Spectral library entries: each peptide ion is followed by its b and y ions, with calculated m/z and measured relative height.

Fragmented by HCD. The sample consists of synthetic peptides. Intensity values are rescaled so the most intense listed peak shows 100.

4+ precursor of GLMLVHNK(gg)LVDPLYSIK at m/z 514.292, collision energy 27
147.1128 9 y1
171.1128 19 b2
255.6497 2 y4++
260.1969 5 y2
302.1533 7 b3
347.2289 13 y3
360.7182 37 y6++
415.2374 2 b4
418.2316 6 y7++
467.7658 2 y8++
510.2922 75 y4
514.3058 100 b5
547.3104 4 y13+++
560.8184 3 b9++
585.0051 3 y14+++
610.3526 6 b10++
623.3763 13 y5
628.6852 16 y15+++
645.3768 4 y10++
651.3647 3 b6
667.8661 21 b11++
702.3983 12 y11++
716.3925 11 b12++
720.4291 61 y6
770.9277 8 y12++
772.9345 5 b13++
820.4620 17 y13++
835.4560 38 y7
877.0040 7 y14++
934.5244 19 y8
1007.5455 2 b8
1047.6085 4 y9

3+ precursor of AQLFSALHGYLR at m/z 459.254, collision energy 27
175.1190 5 y1
200.1030 61 b2
288.2030 2 y2
313.1870 7 b3
323.1770 19 y5++
379.7190 7 y6++
415.2376 12 y7++
451.2664 4 y3
458.7536 53 y8++
508.2878 35 y4
532.2878 77 y9++
588.8298 100 y10++
645.3467 48 y5
652.8591 1 y11++
758.4308 14 y6
829.4679 10 y7
916.4999 30 y8
1063.5684 3 y9

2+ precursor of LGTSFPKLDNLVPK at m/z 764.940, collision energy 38
147.1128 25 y1
171.1128 6 b2
244.1656 100 y2
272.1605 3 b3
343.2340 3 y3
359.1925 1 b4
506.2609 2 b5
512.3135 1 y9++
537.2849 1 b10++
685.3879 1 y6
731.4086 2 b7
798.4720 2 y7
844.4927 3 b8
959.5197 5 b9
1023.6197 5 y9
1073.5626 16 b10
1186.6466 5 b11
1285.7151 2 b12

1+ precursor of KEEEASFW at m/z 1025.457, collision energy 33
205.0972 52 y1
258.1448 73 b2
352.1656 58 y2
387.1874 71 b3
439.1976 14 y3
516.2300 67 b4
587.2672 100 b5
639.2773 13 y5
674.2991 86 b6
768.3199 4 y6
821.3676 76 b7
897.3625 2 y7

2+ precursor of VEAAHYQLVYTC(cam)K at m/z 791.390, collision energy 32
147.1128 30 y1
229.1183 52 b2
300.1554 48 b3
307.1435 100 y2
371.1925 7 b4
400.1903 3 b7++
408.1911 74 y3
456.7323 6 b8++
506.2665 4 b9++
508.2514 44 b5
571.2545 82 y4
606.2975 59 y9++
638.3220 3 b11++
641.8161 15 y10++
670.3229 27 y5
671.3148 42 b6
677.3347 32 y11++
741.8559 11 y12++
783.4069 36 y6
799.3734 47 b7
911.4655 29 y7
912.4574 76 b8
1011.5258 57 b9
1074.5288 59 y8
1174.5891 16 b10
1211.5878 27 y9
1275.6368 3 b11
1282.6249 7 y10
1353.6620 10 y11
1435.6675 1 b12
1482.7046 2 y12

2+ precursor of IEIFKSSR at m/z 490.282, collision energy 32
175.1190 15 y1
239.1426 3 y4++
243.1339 84 b2
262.1510 6 y2
312.6768 12 y5++
349.1830 24 y3
356.2180 9 b3
369.2189 28 y6++
433.7402 29 y7++
477.2780 49 y4
624.3464 100 y5
737.4304 82 y6
866.4730 33 y7

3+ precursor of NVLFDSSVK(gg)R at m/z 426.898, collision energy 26
175.1190 16 y1
214.1186 38 b2
327.2027 12 b3
345.6983 9 y5++
403.2118 7 y6++
417.2568 40 y2
476.7460 34 y7++
516.3253 25 y3
533.2880 27 y8++
582.8222 6 y9++
603.3573 25 y4
690.3893 45 y5
805.4163 100 y6
952.4847 20 y7

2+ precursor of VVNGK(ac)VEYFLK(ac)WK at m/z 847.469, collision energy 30
147.1128 8 y1
199.1441 33 b2
313.1870 15 b3
333.1921 34 y2
370.2085 7 b4
503.2976 37 y3
540.3140 20 b5
616.3817 21 y4
639.3824 5 b6
662.8687 6 y9++
748.4008 2 y11++
763.4501 26 y5
768.4250 2 b7
926.5134 41 y6
931.4883 2 b8
1055.5560 97 y7
1154.6245 100 y8
1191.6409 3 b10
1324.7300 13 y9
1381.7515 30 y10
1495.7944 24 y11